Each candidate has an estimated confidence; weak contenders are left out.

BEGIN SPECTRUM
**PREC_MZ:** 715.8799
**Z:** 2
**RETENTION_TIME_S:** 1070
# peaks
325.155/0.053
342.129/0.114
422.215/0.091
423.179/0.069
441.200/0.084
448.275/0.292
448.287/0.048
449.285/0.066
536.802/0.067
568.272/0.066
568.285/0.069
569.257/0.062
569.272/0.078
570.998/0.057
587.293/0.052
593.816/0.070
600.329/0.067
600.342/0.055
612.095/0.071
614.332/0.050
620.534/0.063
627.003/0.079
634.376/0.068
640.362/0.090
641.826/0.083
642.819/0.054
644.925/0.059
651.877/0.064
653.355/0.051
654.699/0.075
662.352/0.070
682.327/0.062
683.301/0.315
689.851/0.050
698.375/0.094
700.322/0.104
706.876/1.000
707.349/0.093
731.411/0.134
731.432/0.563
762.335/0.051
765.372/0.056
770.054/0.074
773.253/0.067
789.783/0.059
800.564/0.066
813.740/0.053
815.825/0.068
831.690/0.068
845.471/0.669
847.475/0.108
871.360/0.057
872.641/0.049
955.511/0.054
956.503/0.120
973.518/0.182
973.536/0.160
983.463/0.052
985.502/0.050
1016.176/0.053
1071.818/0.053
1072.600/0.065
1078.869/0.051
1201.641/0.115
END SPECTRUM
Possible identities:
1. QTEVQNPSVTSKI [99%]
Formula: C60H103N17O23; Explained intensity: 57%; Backbone bonds with an ion: 7 of 12; From protein: Bifunctional epoxide hydrolase 2 (Ephx2, P34914); Residues: 542-554; Species: Mus musculus; Precursor neutral mass: 1429.745 Da
Annotated peaks: 448.275 y4, 634.376 y6 +SV, 731.432 y7 +P, 845.471 y8 +N, 973.536 y9 +Q, 1072.600 y10 +V, 536.802 y10++, 1201.641 y11 +E, 700.322 b6, 983.463 b9 +PSV, 955.511 y9-H2O, 956.503 y9-NH3, 342.129 b3-NH3, 441.200 b4-NH3, 568.272 b5-H2O, 569.257 b5-NH3, 683.301 b6-NH3, 641.826 b12-NH3++, 706.876 parent-H2O++

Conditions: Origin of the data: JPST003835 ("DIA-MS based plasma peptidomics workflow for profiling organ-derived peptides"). Sample species: Mus musculus. The sample: material: liver; extract: endogenous peptide extract. The workflow contained no protease digestion step. Acquisition instrument: timsTOF HT.